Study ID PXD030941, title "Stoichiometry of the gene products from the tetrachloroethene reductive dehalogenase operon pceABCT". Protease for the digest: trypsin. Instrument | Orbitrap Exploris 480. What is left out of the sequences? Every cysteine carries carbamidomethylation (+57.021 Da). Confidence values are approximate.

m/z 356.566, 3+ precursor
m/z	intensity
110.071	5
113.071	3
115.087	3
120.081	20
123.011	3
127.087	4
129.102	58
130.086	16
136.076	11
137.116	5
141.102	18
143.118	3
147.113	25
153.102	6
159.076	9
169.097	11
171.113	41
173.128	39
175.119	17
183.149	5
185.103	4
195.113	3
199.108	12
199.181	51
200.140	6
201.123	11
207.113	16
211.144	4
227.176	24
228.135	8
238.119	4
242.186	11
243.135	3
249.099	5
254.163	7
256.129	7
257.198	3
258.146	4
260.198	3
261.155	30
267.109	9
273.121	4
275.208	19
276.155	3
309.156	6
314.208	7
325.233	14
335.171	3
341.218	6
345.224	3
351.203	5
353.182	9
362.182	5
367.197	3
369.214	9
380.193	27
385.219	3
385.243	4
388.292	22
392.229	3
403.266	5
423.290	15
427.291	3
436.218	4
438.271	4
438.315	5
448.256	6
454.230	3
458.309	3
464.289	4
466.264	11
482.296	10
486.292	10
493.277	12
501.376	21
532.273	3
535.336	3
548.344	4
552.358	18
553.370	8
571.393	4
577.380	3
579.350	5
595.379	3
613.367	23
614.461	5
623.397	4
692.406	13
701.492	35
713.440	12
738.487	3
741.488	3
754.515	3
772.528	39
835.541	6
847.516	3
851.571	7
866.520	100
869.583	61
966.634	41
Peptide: TPPASILLKK
Reliability: very high
Not ruled out: none
Molecular formula: C50H90N12O13
Theoretical neutral mass: 1066.6750 Da
Matched intensity: 41%
Cleavages seen: 9 of 9
Order taken from the database: none
Assigned peaks: y8 (869.583), y1-H2O (129.102), a2 (171.113), y9 (966.634), y7 (772.528), y6 (701.492), y1 (147.113), y3 (388.292), y4 (501.376), y2 (275.208), y1-NH3 (130.086), b2 (199.108), internal PPASI (466.264), internal PASIL (482.296), internal PPAS (353.182), internal PASI (369.214), internal SIL (314.208), y8-H2O (851.571), internal PAS (256.129), internal PPASIL (579.350), y5 (614.461), internal ASIL (385.243), b5-H2O (436.218), internal PAS-H2O (238.119), y2-H2O (257.198), b5 (454.230), y7-H2O (754.515), b4 (367.197), internal SILL (427.291), internal PASILL (595.379)